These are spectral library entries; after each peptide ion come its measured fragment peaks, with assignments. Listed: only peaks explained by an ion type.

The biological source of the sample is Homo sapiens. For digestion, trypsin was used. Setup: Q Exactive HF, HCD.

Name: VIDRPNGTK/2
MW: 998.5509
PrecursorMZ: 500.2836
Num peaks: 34
70.066 17 P immonium
72.081 93 V immonium
74.061 11 T immonium
84.081 79 K-NH3 immonium
86.097 63 L/I immonium
101.108 9 K immonium
129.102 74 y1-H2O
130.086 34 y1-NH3
147.113 51 y1
185.165 100 a2
213.160 22 b2
248.160 12 y2
305.183 6 y3
328.187 6 b3
336.693 18 y6++
369.190 13 internal DRP
394.208 6 y7++
450.749 28 y8++
482.270 6 internal IDRP
484.289 15 b4
491.281 27 p-H2O++
516.277 14 y5
672.380 15 y6
695.379 9 b6
724.406 5 a7
752.406 21 b7
769.390 8 y7-H2O
770.383 16 y7-NH3
787.405 75 y7
825.463 15 a8
835.440 9 b8-H2O
853.455 22 b8
883.463 8 y8-NH3
900.487 26 y8
Reliability: 0.99

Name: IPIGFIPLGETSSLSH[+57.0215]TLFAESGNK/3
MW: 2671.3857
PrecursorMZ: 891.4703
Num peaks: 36
211.144 46 b2
261.157 5 y2
268.166 18 internal PIG
318.181 18 y3
324.228 5 b3
381.249 8 b4
397.207 8 internal PLGE
405.212 17 y4
415.234 36 internal PIGF
500.325 22 a5
528.320 39 b5
534.254 8 y5
605.286 8 y6
613.406 11 a6
641.405 15 b6
752.355 11 y7
865.435 11 y8
911.432 15 y17++
966.491 18 y9
1007.501 16 y19-H2O++
1016.504 100 y19++
1073.041 11 y20++
1073.551 19 y20++ 13C
1160.566 10 y10
1166.578 5 y22-NH3++
1175.090 12 y22++
1175.591 20 y22++ 13C
1231.626 9 y23++
1360.688 7 y12
1447.710 7 y13
1534.749 5 y14
1535.745 8 y14 13C
1635.798 6 y15
1821.862 5 y17
2031.994 9 y19
2032.991 12 y19 13C
Reliability: 0.90

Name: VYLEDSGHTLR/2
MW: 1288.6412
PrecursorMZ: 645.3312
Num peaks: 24
102.055 14 E immonium
110.071 25 H immonium
136.076 96 Y immonium
175.119 48 y1
187.144 9 internal TL-CO
197.129 8 internal TL-H2O
215.138 13 internal TL
235.145 93 a2
243.135 11 internal LE
263.139 69 b2
288.203 9 y2
393.200 8 y7++
505.253 9 y9-H2O++
514.264 28 y9++
526.309 8 y4
583.327 10 y5
595.798 12 y10++
670.364 43 y6
785.388 60 y7
896.422 13 y8-H2O
914.429 80 y8
1010.478 9 y9-NH3
1027.516 100 y9
1190.577 14 y10
Reliability: 0.99